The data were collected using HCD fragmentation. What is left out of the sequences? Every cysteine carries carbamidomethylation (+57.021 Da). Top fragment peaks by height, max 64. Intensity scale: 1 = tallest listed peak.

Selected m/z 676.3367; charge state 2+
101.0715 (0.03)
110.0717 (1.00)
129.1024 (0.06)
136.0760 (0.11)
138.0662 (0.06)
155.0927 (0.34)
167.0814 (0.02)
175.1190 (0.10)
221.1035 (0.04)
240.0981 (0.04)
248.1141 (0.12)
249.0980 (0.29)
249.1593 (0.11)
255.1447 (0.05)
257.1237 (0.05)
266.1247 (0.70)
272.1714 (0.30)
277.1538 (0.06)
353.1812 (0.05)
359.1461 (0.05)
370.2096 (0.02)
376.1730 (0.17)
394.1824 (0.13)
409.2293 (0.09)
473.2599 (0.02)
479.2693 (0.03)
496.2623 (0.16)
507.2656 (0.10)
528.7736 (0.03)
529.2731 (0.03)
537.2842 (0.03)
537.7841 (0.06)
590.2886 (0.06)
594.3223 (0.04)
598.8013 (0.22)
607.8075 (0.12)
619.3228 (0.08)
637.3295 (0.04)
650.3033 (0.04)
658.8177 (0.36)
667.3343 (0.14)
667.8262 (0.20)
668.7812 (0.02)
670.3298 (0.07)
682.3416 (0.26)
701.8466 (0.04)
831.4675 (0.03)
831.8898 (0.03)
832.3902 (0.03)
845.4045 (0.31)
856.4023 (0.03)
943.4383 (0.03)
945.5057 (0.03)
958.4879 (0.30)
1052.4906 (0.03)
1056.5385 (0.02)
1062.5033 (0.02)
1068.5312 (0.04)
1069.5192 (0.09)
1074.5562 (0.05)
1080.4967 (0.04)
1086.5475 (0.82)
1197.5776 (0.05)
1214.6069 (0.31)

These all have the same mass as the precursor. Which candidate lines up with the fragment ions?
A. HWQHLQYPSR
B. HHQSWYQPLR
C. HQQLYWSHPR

C fits best. Matched b and y ions by option: 3 for A, 3 for B and 17 for C.

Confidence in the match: very strong
Labelled peaks: 101.0715 immonium Q, 110.0717 immonium H, 136.0760 immonium Y, 175.1190 y1, 248.1141 b2-H2O, 249.0980 b2-NH3, 249.1593 internal LY-CO, 255.1447 y2-NH3, 257.1237 internal QQ, 266.1247 b2, 272.1714 y2, 277.1538 internal LY, 370.2096 internal QQL, 376.1730 b3-H2O, 394.1824 b3, 409.2293 y3, 479.2693 a4, 496.2623 y4, 507.2656 b4, 598.8013 y9-H2O²⁺, 607.8075 y9²⁺, 667.3343 p-H2O²⁺, 667.8262 p-NH3²⁺, 670.3298 b5, 682.3416 y5, 845.4045 y6, 856.4023 b6, 943.4383 b7, 958.4879 y7, 1068.5312 y8-H2O, 1069.5192 y8-NH3, 1080.4967 b8, 1086.5475 y8, 1197.5776 y9-NH3, 1214.6069 y9